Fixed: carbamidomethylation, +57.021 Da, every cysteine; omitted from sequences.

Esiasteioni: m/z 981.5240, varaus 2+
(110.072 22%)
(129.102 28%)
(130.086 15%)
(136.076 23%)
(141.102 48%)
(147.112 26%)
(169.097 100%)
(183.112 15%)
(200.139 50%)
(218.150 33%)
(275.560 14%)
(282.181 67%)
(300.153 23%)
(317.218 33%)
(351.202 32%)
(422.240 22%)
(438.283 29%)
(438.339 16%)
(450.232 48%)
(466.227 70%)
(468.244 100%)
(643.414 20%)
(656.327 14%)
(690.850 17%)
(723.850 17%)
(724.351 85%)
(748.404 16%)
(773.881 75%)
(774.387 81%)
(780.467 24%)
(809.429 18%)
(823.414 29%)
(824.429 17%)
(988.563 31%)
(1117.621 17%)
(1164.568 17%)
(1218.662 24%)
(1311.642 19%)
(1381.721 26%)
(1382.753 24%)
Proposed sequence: PALADIYTEHAHQVVVAK (prob. 99%)
Mods: none
Theoretical neutral mass: 1961.0371 Da
Mass error: -1.8 ppm
Explained intensity: 76%
Observed mass: 1961.033 Da
Ion assignments:
110.072 → Imm-H
129.102 → y1-H2O
130.086 → y1-NH3
136.076 → Imm-Y
141.102 → a2
147.112 → y1
169.097 → b2
200.139 → y2-H2O
218.150 → y2
282.181 → b3
300.153 → internal-LAD
317.218 → y3
450.232 → b5-H2O
468.244 → b5
643.414 → y6
724.351 → b13²⁺
773.881 → b14²⁺
774.387 → b14²⁺ isotope
780.467 → y7
823.414 → b15²⁺
988.563 → y9
1117.621 → y10
1164.568 → b11-H2O
1218.662 → y11
1381.721 → y12

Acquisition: Sampled organism(s): Homo sapiens. Fragmentation: HCD.